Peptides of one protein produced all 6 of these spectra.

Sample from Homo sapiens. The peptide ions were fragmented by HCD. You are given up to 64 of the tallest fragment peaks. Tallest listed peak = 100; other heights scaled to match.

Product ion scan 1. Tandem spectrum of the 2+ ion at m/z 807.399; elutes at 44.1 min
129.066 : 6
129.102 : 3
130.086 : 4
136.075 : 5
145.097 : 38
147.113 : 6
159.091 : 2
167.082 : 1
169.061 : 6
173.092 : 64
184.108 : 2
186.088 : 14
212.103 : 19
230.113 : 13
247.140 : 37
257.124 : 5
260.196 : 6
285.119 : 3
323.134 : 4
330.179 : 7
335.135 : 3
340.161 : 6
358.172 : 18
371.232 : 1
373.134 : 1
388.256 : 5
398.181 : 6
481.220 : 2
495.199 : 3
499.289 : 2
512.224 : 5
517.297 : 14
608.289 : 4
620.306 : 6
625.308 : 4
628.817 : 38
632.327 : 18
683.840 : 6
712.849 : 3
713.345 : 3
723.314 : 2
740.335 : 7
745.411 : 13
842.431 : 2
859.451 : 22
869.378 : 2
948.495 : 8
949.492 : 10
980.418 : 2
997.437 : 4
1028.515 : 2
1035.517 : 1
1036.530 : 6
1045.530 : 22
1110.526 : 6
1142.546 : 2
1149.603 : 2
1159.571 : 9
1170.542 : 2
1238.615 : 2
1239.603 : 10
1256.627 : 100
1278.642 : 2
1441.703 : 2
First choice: TAGQPNWNLDEQLK (0.99)
Marked peaks:
129.066 : 6 int. AG
129.102 : 3 y1-H2O
130.086 : 4 y1-NH3
136.075 : 5 ?
145.097 : 38 a2
147.113 : 6 y1
159.091 : 2 immonium W
167.082 : 1 ?
169.061 : 6 ?
173.092 : 64 b2
184.108 : 2 ?
186.088 : 14 int. GQ
212.103 : 19 b3-H2O
230.113 : 13 b3
247.140 : 37 ?
257.124 : 5 int. AGQ
260.196 : 6 y2
285.119 : 3 ?
323.134 : 4 ?
330.179 : 7 a4
335.135 : 3 ?
340.161 : 6 b4-H2O
358.172 : 18 b4
371.232 : 1 y3-NH3
373.134 : 1 int. DEQ
388.256 : 5 y3
398.181 : 6 int. PNW
481.220 : 2 ?
495.199 : 3 ?
499.289 : 2 y4-H2O
512.224 : 5 int. PNWN
517.297 : 14 y4
608.289 : 4 ?
620.306 : 6 y10-NH3++
625.308 : 4 int. PNWNL
628.817 : 38 y10++
632.327 : 18 y5
683.840 : 6 y11-H2O++
712.849 : 3 y12-NH3++
713.345 : 3 y12-NH3++ isotope
723.314 : 2 ?
740.335 : 7 int. PNWNLD
745.411 : 13 y6
842.431 : 2 y7-NH3
859.451 : 22 y7
869.378 : 2 ?
948.495 : 8 ?
949.492 : 10 ?
980.418 : 2 ?
997.437 : 4 ?
1028.515 : 2 ?
1035.517 : 1 ?
1036.530 : 6 ?
1045.530 : 22 y8
1110.526 : 6 ?
1142.546 : 2 y9-NH3
1149.603 : 2 ?
1159.571 : 9 y9
1170.542 : 2 ?
1238.615 : 2 y10-H2O
1239.603 : 10 y10-NH3
1256.627 : 100 y10
1278.642 : 2 ?
1441.703 : 2 y12

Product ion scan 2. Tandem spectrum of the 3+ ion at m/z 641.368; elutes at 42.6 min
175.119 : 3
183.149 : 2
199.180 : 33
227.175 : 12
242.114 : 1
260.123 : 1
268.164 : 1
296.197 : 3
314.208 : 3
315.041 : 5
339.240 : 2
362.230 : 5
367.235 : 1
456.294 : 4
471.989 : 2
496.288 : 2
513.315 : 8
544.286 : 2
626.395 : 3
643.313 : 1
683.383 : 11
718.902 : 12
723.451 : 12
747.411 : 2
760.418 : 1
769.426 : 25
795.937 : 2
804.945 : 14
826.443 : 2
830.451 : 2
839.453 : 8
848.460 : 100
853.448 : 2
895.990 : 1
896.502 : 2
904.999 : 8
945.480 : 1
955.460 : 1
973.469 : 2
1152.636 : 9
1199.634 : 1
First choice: LLSATAGRPSGSTPLGPLAR (0.99)
Marked peaks:
175.119 : 3 y1
183.149 : 2 ?
199.180 : 33 a2
227.175 : 12 b2
242.114 : 1 int. PSG
260.123 : 1 int. SAT
268.164 : 1 int. PLG
296.197 : 3 b3-H2O
314.208 : 3 b3
315.041 : 5 ?
339.240 : 2 ?
362.230 : 5 y7++
367.235 : 1 b4-H2O
456.294 : 4 y4
471.989 : 2 ?
496.288 : 2 y5-NH3
513.315 : 8 y5
544.286 : 2 ?
626.395 : 3 y6
643.313 : 1 ?
683.383 : 11 y14++
718.902 : 12 y15++
723.451 : 12 y7
747.411 : 2 ?
760.418 : 1 y16-H2O++
769.426 : 25 y16++
795.937 : 2 y17-H2O++
804.945 : 14 y17++
826.443 : 2 ?
830.451 : 2 b18-NH3++
839.453 : 8 y18-H2O++
848.460 : 100 y18++
853.448 : 2 ?
895.990 : 1 y19-H2O++
896.502 : 2 ?
904.999 : 8 y19++
945.480 : 1 ?
955.460 : 1 ?
973.469 : 2 ?
1152.636 : 9 y12
1199.634 : 1 b13

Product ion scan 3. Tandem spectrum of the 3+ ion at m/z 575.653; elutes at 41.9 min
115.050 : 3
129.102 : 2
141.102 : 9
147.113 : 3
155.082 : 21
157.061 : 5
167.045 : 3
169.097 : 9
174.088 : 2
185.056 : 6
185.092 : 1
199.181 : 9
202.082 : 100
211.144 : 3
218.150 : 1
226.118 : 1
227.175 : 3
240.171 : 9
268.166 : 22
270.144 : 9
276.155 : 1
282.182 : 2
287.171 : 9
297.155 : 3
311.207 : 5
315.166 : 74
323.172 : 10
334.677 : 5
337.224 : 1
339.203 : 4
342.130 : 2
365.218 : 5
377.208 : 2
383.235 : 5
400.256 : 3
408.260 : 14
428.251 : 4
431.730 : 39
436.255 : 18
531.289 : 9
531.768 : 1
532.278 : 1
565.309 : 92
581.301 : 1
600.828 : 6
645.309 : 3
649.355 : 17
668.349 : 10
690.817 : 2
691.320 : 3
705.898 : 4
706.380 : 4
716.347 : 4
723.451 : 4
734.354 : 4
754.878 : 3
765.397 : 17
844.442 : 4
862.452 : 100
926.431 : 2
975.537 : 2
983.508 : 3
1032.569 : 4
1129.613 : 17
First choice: SNLLPAPGLPPHGQQAK (0.99)
Marked peaks:
115.050 : 3 ?
129.102 : 2 y1-H2O
141.102 : 9 int. PA-CO
147.113 : 3 y1
155.082 : 21 int. PG
157.061 : 5 ?
167.045 : 3 ?
169.097 : 9 int. PA
174.088 : 2 a2
185.056 : 6 b2-NH3
185.092 : 1 ?
199.181 : 9 int. LL-CO
202.082 : 100 b2
211.144 : 3 int. LP
218.150 : 1 y2
226.118 : 1 int. APG
227.175 : 3 int. LL
240.171 : 9 ?
268.166 : 22 int. PGL
270.144 : 9 ?
276.155 : 1 ?
282.182 : 2 int. LPA
287.171 : 9 a3
297.155 : 3 b3-H2O
311.207 : 5 ?
315.166 : 74 b3
323.172 : 10 int. PAPG
334.677 : 5 y6++
337.224 : 1 ?
339.203 : 4 int. APGL
342.130 : 2 ?
365.218 : 5 int. PGLP
377.208 : 2 ?
383.235 : 5 ?
400.256 : 3 a4
408.260 : 14 ?
428.251 : 4 b4
431.730 : 39 y8++
436.255 : 18 int. PAPGL
531.289 : 9 y5
531.768 : 1 ?
532.278 : 1 ?
565.309 : 92 y11++
581.301 : 1 ?
600.828 : 6 y12++
645.309 : 3 int. PPHGQQ
649.355 : 17 y13++
668.349 : 10 y6
690.817 : 2 ?
691.320 : 3 ?
705.898 : 4 y14++
706.380 : 4 ?
716.347 : 4 ?
723.451 : 4 ?
734.354 : 4 ?
754.878 : 3 ?
765.397 : 17 y7
844.442 : 4 ?
862.452 : 100 y8
926.431 : 2 ?
975.537 : 2 y9
983.508 : 3 ?
1032.569 : 4 y10
1129.613 : 17 y11

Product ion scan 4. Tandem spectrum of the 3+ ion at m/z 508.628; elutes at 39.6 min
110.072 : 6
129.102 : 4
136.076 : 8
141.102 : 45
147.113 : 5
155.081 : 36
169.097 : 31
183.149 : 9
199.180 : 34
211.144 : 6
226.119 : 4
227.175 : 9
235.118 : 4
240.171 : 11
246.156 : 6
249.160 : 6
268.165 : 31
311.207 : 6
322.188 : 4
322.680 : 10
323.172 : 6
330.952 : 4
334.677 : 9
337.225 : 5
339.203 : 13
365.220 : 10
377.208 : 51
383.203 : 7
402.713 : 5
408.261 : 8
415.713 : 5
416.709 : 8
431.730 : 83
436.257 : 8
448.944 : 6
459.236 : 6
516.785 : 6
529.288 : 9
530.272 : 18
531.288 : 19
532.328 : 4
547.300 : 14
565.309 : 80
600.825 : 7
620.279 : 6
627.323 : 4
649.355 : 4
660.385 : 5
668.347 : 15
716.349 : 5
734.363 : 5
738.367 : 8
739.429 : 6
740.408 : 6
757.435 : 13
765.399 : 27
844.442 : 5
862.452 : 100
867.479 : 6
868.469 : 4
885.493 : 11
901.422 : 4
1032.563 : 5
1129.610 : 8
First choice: LLPAPGLPPHGQQAK (0.99)
Marked peaks:
110.072 : 6 immonium H
129.102 : 4 y1-H2O
136.076 : 8 ?
141.102 : 45 int. PA-CO
147.113 : 5 y1
155.081 : 36 int. PG
169.097 : 31 int. PA
183.149 : 9 int. LP-CO
199.180 : 34 a2
211.144 : 6 int. LP
226.119 : 4 int. APG
227.175 : 9 b2
235.118 : 4 int. PH
240.171 : 11 ?
246.156 : 6 ?
249.160 : 6 ?
268.165 : 31 int. PGL
311.207 : 6 ?
322.188 : 4 ?
322.680 : 10 ?
323.172 : 6 int. PAPG
330.952 : 4 ?
334.677 : 9 y6++
337.225 : 5 ?
339.203 : 13 int. APGL
365.220 : 10 int. PGLP
377.208 : 51 ?
383.203 : 7 y7++
402.713 : 5 ?
408.261 : 8 ?
415.713 : 5 ?
416.709 : 8 ?
431.730 : 83 y8++
436.257 : 8 int. PAPGL
448.944 : 6 ?
459.236 : 6 ?
516.785 : 6 y10++
529.288 : 9 ?
530.272 : 18 ?
531.288 : 19 y5
532.328 : 4 ?
547.300 : 14 ?
565.309 : 80 y11++
600.825 : 7 y12++
620.279 : 6 ?
627.323 : 4 ?
649.355 : 4 y13++
660.385 : 5 ?
668.347 : 15 y6
716.349 : 5 ?
734.363 : 5 ?
738.367 : 8 ?
739.429 : 6 ?
740.408 : 6 ?
757.435 : 13 ?
765.399 : 27 y7
844.442 : 5 ?
862.452 : 100 y8
867.479 : 6 ?
868.469 : 4 ?
885.493 : 11 ?
901.422 : 4 ?
1032.563 : 5 y10
1129.610 : 8 y11

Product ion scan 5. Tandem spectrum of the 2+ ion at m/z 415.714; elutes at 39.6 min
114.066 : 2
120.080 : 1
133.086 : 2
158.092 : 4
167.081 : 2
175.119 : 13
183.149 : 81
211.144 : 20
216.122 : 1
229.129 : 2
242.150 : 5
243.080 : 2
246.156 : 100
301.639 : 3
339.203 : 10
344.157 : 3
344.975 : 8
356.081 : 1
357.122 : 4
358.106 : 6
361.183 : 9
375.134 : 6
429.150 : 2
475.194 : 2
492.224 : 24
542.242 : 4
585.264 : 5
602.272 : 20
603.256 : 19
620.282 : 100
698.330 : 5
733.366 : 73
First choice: PLQMDAR (0.99)
Marked peaks:
114.066 : 2 ?
120.080 : 1 ?
133.086 : 2 ?
158.092 : 4 y1-NH3
167.081 : 2 ?
175.119 : 13 y1
183.149 : 81 a2
211.144 : 20 b2
216.122 : 1 ?
229.129 : 2 y2-NH3
242.150 : 5 int. LQ
243.080 : 2 ?
246.156 : 100 y2
301.639 : 3 y5-H2O++
339.203 : 10 b3
344.157 : 3 y3-NH3
344.975 : 8 ?
356.081 : 1 ?
357.122 : 4 ?
358.106 : 6 ?
361.183 : 9 y3
375.134 : 6 int. QMD
429.150 : 2 ?
475.194 : 2 y4-NH3
492.224 : 24 y4
542.242 : 4 ?
585.264 : 5 b5
602.272 : 20 y5-H2O
603.256 : 19 y5-NH3
620.282 : 100 y5
698.330 : 5 ?
733.366 : 73 y6

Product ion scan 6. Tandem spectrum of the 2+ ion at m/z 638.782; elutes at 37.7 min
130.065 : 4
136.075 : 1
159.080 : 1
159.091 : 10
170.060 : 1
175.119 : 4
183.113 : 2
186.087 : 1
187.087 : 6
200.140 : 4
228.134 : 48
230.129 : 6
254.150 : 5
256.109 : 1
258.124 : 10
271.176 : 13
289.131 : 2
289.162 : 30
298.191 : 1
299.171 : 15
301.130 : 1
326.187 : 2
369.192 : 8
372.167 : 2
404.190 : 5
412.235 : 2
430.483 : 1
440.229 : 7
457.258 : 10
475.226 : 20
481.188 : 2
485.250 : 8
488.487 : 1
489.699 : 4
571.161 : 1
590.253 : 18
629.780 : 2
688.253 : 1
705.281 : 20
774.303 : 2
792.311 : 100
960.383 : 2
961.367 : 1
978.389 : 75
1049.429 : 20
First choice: GGLAWSDDADGGR (0.99)
Marked peaks:
130.065 : 4 ?
136.075 : 1 ?
159.080 : 1 ?
159.091 : 10 immonium W
170.060 : 1 ?
175.119 : 4 y1
183.113 : 2 ?
186.087 : 1 ?
187.087 : 6 ?
200.140 : 4 a3
228.134 : 48 b3
230.129 : 6 int. AW-CO
254.150 : 5 ?
256.109 : 1 ?
258.124 : 10 int. AW
271.176 : 13 a4
289.131 : 2 ?
289.162 : 30 y3
298.191 : 1 ?
299.171 : 15 b4
301.130 : 1 ?
326.187 : 2 ?
369.192 : 8 ?
372.167 : 2 ?
404.190 : 5 y4
412.235 : 2 ?
430.483 : 1 ?
440.229 : 7 ?
457.258 : 10 a5
475.226 : 20 y5
481.188 : 2 y9-NH3++
485.250 : 8 b5
488.487 : 1 ?
489.699 : 4 y9++
571.161 : 1 ?
590.253 : 18 y6
629.780 : 2 precursor-H2O++
688.253 : 1 y7-NH3
705.281 : 20 y7
774.303 : 2 y8-H2O
792.311 : 100 y8
960.383 : 2 y9-H2O
961.367 : 1 y9-NH3
978.389 : 75 y9
1049.429 : 20 y10

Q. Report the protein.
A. AT-rich interactive domain-containing protein 3B (ARID3B, Q8IVW6).

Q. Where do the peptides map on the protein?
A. PLQMDAR (22-28), LLSATAGRPSGSTPLGPLAR (52-71), SNLLPAPGLPPHGQQAK (138-154), LLPAPGLPPHGQQAK (140-154), TAGQPNWNLDEQLK (170-183), GGLAWSDDADGGR (186-198).

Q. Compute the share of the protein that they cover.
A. A total of 71 of 561 residues (13%).